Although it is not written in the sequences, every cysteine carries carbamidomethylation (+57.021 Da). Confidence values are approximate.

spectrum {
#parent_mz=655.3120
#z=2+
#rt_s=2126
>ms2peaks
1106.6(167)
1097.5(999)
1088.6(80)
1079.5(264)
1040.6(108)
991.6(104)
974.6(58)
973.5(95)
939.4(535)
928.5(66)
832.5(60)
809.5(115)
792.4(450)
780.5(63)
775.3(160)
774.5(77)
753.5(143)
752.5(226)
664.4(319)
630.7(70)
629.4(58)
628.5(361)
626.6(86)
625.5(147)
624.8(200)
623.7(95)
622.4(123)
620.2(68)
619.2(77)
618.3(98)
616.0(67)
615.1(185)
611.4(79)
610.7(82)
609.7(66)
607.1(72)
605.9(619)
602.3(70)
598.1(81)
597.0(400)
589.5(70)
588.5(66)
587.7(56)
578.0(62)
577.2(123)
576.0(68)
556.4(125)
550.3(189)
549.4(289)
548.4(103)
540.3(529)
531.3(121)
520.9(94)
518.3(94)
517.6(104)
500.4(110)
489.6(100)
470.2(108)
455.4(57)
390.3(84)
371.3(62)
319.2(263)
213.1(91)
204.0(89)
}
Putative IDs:
1. VLGTFQNCAN(deam)GK | 0.99
Modifications: deamidation on N10 | Theoretical neutral mass: 1308.6132 Da | Bonds covered: 10 of 11 | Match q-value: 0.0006 | Precursor neutral mass: 1308.609 Da | Stretches of unproven order: G11-K12
Ions assigned: y10+ at 1097.5 | y11++ at 605.9 | y8+ at 939.4 | y10-H2O++ at 540.3 | y7+ at 792.4 | y11-H2O++ at 597.0 | y6+ at 664.4 | y10++ at 549.4 | y10-H2O+ at 1079.5 | y3+ at 319.2 | y5+ at 550.3 | b10+ at 1106.6 | y7-NH3+ at 775.3 | b5-H2O+ at 500.4 | y8++ at 470.2 | y9+ at 1040.6 | b9+ at 991.6 | b9-H2O+ at 973.5 | b5+ at 518.3 | y9++ at 520.9 | y4+ at 390.3 | b10-H2O+ at 1088.6 | y7-H2O+ at 774.5 | b4+ at 371.3

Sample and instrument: The digest was prepared with trypsin. Fragment m/z values are accurate only to about 0.5.